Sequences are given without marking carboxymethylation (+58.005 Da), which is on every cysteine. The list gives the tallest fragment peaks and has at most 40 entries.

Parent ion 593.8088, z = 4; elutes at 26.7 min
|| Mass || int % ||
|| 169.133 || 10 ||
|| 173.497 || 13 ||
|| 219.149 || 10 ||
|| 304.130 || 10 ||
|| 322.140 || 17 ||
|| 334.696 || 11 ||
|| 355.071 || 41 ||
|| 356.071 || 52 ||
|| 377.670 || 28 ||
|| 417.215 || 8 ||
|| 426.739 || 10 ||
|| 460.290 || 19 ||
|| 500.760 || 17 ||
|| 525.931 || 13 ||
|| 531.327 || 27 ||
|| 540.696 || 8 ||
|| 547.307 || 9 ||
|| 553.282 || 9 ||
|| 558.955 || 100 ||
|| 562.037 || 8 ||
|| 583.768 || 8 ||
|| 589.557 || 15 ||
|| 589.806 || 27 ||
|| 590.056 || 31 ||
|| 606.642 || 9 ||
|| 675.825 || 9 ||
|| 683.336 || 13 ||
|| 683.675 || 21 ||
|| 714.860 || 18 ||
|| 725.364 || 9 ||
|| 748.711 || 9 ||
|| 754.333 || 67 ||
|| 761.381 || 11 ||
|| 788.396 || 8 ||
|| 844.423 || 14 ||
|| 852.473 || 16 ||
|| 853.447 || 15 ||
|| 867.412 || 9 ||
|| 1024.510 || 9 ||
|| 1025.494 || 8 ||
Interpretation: KPVTEAQNCHLAVAPSHAVVSR (0.99)
PTMs: only the fixed ones | Formula: C101H166N32O32S | Error: -0.2 ppm | Share of listed intensity explained: 36% | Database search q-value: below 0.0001
Peaks accounted for:
* 460.290 = y4
* 531.327 = y5 +A
* 334.696 = y6²⁺ +H
* 852.473 = y8 +PS
* 426.739 = y8²⁺
* 547.307 = y11²⁺ +AVA
* 606.642 = y17³⁺
* 1024.510 = y19²⁺ +TE
* 683.336 = y19³⁺
* 748.711 = y21³⁺ +PV
* 583.768 = b10²⁺
* 675.825 = b12²⁺ +LA
* 725.364 = b13²⁺ +V
* 844.423 = b16-NH3²⁺
* 589.557 = p-NH3⁴⁺
* 589.806 = p-NH3⁴⁺ M+1
* 590.056 = p-NH3⁴⁺ M+2
* 683.675 = y19³⁺ M+1

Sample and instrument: Species: Sus scrofa. Sample details: material: vocal fold; treatment: native (not decellularized). Digestion of the proteins employed trypsin. Spectrometer: Orbitrap Fusion.